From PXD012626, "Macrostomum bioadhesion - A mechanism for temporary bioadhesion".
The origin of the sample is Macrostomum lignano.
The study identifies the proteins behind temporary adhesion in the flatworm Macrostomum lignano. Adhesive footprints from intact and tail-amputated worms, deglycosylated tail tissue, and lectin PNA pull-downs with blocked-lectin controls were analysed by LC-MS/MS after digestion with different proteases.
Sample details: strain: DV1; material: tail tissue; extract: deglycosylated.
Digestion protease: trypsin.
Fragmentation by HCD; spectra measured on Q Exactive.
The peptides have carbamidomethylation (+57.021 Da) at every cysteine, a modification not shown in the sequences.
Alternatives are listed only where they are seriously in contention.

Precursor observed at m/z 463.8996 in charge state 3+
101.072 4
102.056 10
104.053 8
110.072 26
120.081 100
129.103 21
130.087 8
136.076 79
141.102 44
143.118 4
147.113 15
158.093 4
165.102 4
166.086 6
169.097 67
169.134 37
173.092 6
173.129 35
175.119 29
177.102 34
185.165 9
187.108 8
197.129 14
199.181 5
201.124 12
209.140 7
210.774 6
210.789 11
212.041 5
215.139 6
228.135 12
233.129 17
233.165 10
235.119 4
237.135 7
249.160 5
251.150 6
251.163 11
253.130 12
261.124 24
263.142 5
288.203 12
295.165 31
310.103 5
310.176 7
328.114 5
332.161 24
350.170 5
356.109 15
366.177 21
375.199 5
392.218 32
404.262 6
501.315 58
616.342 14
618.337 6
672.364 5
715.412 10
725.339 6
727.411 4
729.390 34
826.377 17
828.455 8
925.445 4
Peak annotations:
m/z 136.076: immonium Y
m/z 110.072: immonium H
m/z 129.103: y1-H2O
m/z 233.129: b4^2+
m/z 826.377: y7
m/z 147.113: y1
m/z 104.053: immonium M
m/z 130.087: y1-NH3
m/z 187.108: a2
m/z 310.176: y2
m/z 925.445: y8
Sequence: VDIHVPNSSMYK (fairly high, 90%)
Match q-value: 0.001
Neutral mass: 1388.677 Da